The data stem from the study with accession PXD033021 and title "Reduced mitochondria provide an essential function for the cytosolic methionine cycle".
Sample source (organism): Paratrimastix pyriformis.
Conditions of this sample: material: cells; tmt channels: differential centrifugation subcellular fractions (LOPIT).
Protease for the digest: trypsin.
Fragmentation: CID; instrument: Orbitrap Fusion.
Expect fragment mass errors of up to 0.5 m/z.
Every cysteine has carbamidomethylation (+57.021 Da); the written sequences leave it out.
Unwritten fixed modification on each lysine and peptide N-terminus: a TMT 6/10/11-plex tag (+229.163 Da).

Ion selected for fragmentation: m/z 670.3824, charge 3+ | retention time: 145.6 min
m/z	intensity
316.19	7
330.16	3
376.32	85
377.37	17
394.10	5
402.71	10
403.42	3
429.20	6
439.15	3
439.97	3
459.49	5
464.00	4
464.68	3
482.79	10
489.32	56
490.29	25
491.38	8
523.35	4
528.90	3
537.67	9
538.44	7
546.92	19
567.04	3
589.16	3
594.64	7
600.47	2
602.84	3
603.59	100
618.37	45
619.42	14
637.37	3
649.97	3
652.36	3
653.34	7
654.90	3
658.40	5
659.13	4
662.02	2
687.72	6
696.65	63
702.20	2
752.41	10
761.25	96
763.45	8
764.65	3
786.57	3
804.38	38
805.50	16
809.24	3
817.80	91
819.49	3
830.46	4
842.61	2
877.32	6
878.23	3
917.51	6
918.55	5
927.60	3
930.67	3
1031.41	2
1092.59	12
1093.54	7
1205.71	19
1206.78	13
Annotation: 376.32 y1, 489.32 y2, 618.37 y3, 804.38 y4, 402.71 y4 2+, 917.51 y5, 523.35 y6 2+, 567.04 y7 2+, 763.45 b4, 482.79 b6 2+, 1092.59 b7, 546.92 b7 2+, 1205.71 b8, 603.59 b8 2+, 696.65 b9 2+, 761.25 b10 2+, 817.80 b11 2+, 600.47 y3-H2O, 786.57 y4-H2O, 537.67 b7-H2O 2+, 377.37 y1 M+1, 619.42 y3 M+1, 805.50 y4 M+1, 1093.54 b7 M+1, 1206.78 b8 M+1
Candidate sequences:
1) FICLNSQLWEIK | secure, 99%
Elemental formula: C88[13C]8H151N19[15N]2O23S; Backbone bonds with an ion: 8 of 11; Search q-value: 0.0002; From protein: Sphingomyelin phosphodiesterase (PAPYR_5773, A0ABQ8UMJ5); Residues: 283-294; Organism: Paratrimastix pyriformis; Neutral mass: 2008.125 Da